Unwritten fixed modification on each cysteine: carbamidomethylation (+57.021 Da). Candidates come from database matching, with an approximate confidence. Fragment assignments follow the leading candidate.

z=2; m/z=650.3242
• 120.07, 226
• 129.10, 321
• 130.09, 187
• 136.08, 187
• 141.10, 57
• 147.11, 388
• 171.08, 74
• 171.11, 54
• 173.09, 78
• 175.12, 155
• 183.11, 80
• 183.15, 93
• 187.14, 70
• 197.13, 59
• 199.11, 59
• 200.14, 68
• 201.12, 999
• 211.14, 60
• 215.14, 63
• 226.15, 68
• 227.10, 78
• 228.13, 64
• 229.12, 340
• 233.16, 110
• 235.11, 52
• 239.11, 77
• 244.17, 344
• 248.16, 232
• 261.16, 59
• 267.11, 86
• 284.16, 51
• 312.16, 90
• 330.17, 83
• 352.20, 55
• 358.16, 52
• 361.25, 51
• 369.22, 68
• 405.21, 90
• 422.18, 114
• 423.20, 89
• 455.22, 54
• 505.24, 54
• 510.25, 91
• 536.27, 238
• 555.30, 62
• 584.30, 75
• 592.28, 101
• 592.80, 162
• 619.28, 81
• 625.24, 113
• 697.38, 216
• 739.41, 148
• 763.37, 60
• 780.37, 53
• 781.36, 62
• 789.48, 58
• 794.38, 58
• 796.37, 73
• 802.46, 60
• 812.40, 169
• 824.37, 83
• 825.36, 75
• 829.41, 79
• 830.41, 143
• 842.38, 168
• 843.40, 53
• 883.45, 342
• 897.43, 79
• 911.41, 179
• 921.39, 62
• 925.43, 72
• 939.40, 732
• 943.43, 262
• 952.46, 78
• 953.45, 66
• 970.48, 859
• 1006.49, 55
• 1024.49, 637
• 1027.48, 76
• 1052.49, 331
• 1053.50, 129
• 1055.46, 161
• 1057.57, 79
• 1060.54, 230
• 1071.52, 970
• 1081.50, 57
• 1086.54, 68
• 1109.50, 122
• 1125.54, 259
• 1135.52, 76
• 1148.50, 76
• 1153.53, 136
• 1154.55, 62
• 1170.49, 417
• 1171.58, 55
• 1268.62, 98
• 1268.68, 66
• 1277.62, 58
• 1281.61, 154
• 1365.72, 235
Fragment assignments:
129.10	y1-H2O+
130.09	y1-NH3+
147.11	y1+
187.14	internal-LT-CO
197.13	internal-LT-H2O
200.14	internal-NL-CO
201.12	a2+
215.14	internal-LT
228.13	internal-NL
229.12	b2+
248.16	y2+
312.16	b3-H2O+
330.17	b3+
361.25	y3+
536.27	y10++
584.30	y11-NH3++
625.24	b6+
812.40	y7+
825.36	b8+
883.45	y8+
911.41	a9+
921.39	b9-H2O+
939.40	b9+
952.46	y9-H2O+
953.45	y9-NH3+
970.48	y9+
1024.49	a10+
1052.49	b10+
1053.50	y10-H2O+
1071.52	y10+
1125.54	a11+
1135.52	b11-H2O+
1153.53	b11+
Peptide: DLTSADLSNLTK, carrying a sodium ion in place of a proton (+21.982 Da) at an undetermined site
Confidence: highly likely, 90%
Close rivals: nothing close
Observed mass: 1298.634 Da

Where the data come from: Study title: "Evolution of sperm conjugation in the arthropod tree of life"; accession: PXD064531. Conditions of this sample: organism: Cuerna striata; material: spermatostyles (pooled from several males); extract: SDS-PAGE gel slice, in-gel tryptic digest; fraction: gel slice 2. Proteins were subjected to digestion with trypsin. Run on Orbitrap Fusion Lumos.